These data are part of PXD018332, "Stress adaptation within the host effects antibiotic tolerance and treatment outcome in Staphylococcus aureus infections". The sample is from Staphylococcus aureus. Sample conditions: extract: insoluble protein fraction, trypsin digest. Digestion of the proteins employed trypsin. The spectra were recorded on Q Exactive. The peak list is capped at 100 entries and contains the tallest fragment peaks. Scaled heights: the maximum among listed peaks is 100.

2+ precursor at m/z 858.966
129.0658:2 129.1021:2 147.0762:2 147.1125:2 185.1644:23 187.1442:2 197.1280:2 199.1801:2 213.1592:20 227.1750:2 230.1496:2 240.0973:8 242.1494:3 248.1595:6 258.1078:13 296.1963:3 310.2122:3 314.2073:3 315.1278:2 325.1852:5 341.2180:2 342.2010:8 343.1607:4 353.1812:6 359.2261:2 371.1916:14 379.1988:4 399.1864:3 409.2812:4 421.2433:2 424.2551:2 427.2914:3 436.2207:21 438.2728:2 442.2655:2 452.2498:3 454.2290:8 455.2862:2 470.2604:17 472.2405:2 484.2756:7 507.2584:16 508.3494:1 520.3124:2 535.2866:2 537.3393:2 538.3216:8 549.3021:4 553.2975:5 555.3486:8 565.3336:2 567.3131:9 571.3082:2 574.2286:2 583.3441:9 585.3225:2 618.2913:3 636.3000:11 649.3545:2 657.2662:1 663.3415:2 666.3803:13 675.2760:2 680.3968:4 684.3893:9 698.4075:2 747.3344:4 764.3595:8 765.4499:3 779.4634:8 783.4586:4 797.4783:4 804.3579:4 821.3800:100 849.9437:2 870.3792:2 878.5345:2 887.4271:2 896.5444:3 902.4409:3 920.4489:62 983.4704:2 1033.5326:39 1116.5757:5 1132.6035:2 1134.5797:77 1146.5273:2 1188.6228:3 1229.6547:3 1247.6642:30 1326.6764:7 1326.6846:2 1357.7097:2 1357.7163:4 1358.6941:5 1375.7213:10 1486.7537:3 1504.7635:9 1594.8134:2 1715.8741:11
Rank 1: VIEQLTLVGQEAGMTK (0.99)
Intensity explained: 81% | Cleavages seen: 14 of 15 | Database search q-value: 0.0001 | Protein match: Putative hemin import ATP-binding protein HrtA (hrtA, Q99RR8) | Residues: 100-115 | Species: Staphylococcus aureus | Stretches of unproven order: V1-I2
Explained peaks: 147.11 = y1 | 248.16 = y2 | 379.20 = y3 | 436.22 = y4 | 507.26 = y5 | 636.30 = y6 | 764.36 = y7 | 821.38 = y8 | 920.45 = y9 | 1033.53 = y10 | 1134.58 = y11 | 1247.66 = y12 | 1375.72 = y13 | 1504.76 = y14 | 213.16 = b2 | 342.20 = b3 | 470.26 = b4 | 583.34 = b5 | 684.39 = b6 | 797.48 = b7 | 896.54 = b8 | 129.10 = y1-H2O | 230.15 = y2-H2O | 618.29 = y6-H2O | 747.33 = y7-NH3 | 804.36 = y8-NH3 | 902.44 = y9-H2O | 1116.58 = y11-H2O | 1229.65 = y12-H2O | 1357.72 = y13-H2O | 1358.69 = y13-NH3 | 1486.75 = y14-H2O | 452.25 = b4-H2O | 565.33 = b5-H2O | 666.38 = b6-H2O | 779.46 = b7-H2O | 878.53 = b8-H2O | 185.16 = a2 | 314.21 = a3 | 442.27 = a4 | 555.35 = a5 | 129.07 = AG internal | 240.10 = EQ-H2O internal | 242.15 = QL internal | 258.11 = EQ internal | 315.13 = GQE internal | 353.18 = IEQ-H2O internal | 371.19 = IEQ internal | 427.29 = LTLV internal | 472.24 = EQLT internal | 484.28 = IEQL internal